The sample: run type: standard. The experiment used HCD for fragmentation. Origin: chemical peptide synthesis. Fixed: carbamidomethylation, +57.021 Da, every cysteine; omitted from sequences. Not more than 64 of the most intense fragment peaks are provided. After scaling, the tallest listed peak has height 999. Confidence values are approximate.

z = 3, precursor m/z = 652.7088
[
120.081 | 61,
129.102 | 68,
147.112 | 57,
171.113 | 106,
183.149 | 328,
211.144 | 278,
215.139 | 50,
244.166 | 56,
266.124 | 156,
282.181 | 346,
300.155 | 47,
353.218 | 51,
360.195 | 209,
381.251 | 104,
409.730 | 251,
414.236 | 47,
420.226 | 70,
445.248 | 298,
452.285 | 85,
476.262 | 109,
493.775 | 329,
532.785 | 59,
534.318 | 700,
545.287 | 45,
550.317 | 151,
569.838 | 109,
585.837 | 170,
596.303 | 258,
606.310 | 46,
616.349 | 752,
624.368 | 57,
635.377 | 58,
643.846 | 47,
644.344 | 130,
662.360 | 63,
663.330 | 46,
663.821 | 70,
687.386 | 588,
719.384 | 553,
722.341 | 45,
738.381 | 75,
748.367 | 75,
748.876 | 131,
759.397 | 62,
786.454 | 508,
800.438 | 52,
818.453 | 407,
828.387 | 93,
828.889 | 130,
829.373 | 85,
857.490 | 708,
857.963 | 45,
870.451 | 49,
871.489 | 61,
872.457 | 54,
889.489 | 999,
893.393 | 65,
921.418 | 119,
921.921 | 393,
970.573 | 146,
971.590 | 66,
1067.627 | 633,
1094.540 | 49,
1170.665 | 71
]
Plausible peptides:
#1 HQPISVGVAPIAVAPVCLK, 0.99
Formula: C89H150N24O23S | Theoretical neutral mass: 1955.1026 Da | Precursor mass error: +1.0 ppm | Matched intensity: 79% | Cleavages seen: 13 of 18 | Order not fixed by the main ion series: H1-Q2, P3-I4, S5-V6, P15-V16, C17-L18
Annotated peaks:
- y1-H2O, 129.102
- y1, 147.112
- internal VA, 171.113
- internal PI-CO, 183.149
- internal PI, 211.144
- b2, 266.124
- internal API, 282.181
- internal APIA, 353.218
- b7++, 360.195
- internal VAPI, 381.251
- b8++, 409.730
- y3, 420.226
- b9++, 445.248
- internal PIAVA, 452.285
- b4, 476.262
- b10++, 493.775
- y10++, 534.318
- b5-H2O, 545.287
- b11++, 550.317
- y11++, 569.838
- b12++, 585.837
- y5, 616.349
- b6, 662.360
- y6, 687.386
- b7, 719.384
- y7, 786.454
- b8-H2O, 800.438
- b8, 818.453
- y8, 857.490
- b9-NH3, 872.457
- b9, 889.489
- y9, 970.573
- y10, 1067.627
- b12, 1170.665